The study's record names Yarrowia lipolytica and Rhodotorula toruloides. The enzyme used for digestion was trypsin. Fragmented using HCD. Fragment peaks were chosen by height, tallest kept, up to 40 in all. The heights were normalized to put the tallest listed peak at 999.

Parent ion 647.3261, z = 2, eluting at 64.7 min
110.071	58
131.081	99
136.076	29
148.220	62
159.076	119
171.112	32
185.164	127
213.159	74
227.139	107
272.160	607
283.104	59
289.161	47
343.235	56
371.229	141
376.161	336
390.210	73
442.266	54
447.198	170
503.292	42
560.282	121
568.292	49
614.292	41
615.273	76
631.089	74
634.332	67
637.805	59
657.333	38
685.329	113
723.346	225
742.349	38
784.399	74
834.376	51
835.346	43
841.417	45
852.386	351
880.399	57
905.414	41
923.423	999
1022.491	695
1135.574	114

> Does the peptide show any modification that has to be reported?
No.

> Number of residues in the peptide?
12 residues long.

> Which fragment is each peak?
- y3, 376.161
- y4, 447.198
- y5, 560.282
- y6, 723.346
- y7, 852.386
- y8, 923.423
- y9, 1022.491
- y10, 1135.574
- y10^2+, 568.292
- b2, 159.076
- b3, 272.160
- b4, 371.229
- b5, 442.266
- y7-H2O, 834.376
- y8-H2O, 905.414
- a2, 131.081
- a4, 343.235
- internal VA, 171.112
- internal IV-CO, 185.164
- internal IV, 213.159
- immonium H, 110.071
- immonium Y, 136.076

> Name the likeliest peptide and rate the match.
SAIVAEYLAHGY (near certain)